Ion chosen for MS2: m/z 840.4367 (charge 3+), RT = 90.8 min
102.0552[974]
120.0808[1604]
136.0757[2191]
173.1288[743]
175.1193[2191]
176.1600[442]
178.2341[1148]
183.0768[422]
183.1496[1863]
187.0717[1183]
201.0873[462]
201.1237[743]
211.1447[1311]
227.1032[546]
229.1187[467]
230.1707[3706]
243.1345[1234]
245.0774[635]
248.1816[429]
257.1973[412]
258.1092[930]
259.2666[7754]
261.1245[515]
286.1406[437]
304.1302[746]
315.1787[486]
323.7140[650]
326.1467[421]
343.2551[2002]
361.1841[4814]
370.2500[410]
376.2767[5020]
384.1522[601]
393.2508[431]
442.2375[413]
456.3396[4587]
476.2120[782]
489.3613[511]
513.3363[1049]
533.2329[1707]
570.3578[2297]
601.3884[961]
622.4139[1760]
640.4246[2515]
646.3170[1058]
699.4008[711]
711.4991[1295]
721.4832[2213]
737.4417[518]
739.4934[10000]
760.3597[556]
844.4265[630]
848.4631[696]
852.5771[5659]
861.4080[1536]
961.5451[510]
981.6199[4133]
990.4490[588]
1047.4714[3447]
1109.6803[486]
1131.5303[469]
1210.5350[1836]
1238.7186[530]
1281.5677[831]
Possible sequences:
1. [TMT6plex]-LIPSVLEAGEAYGETNIGN[Deamidated]GER (99%)
Modified residues: a TMT 6/10/11-plex tag on the N-terminus and deamidation on N19; Chemical formula: C106[13C]4H176N27[15N]O39; Calculated mass: 2518.2754 Da; Error: +5.1 ppm; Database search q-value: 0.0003; Protein: Arginine--tRNA ligase (argS, P46906)
Peak identities: 739.4934 = b5; 852.5771 = b6; 361.1841 = y3; 456.3396 = b2; 981.6199 = b7; 230.1707 = whole tag; 1047.4714 = y10; 640.4246 = b4; 721.4832 = b5-H2O; 136.0757 = immonium Y; 175.1193 = y1; 343.2551 = b1; 183.1496 = int IP-CO; 1210.5350 = y11; 622.4139 = b4-H2O; 533.2329 = y5; 861.4080 = y8; 211.1447 = int IP; 711.4991 = a5; 243.1345 = int LE; 187.0717 = int GE; 646.3170 = y6; 102.0552 = immonium E; 258.1092 = int EAG; 1281.5677 = y12; 476.2120 = y4; 990.4490 = y9; 760.3597 = y7; 1238.7186 = b10; 1109.6803 = b9; 201.0873 = int EA; 286.1406 = int IGN[Deamidated]; 183.0768 = int EA-H2O

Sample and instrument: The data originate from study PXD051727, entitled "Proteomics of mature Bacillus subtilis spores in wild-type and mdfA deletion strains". The sample comes from Bacillus subtilis PY79. Sample conditions: strain: PY79; material: mature spores; extract: high pH reversed-phase peptide fraction; fraction: 1. The protease here was trypsin. MS/MS acquired on Orbitrap Fusion.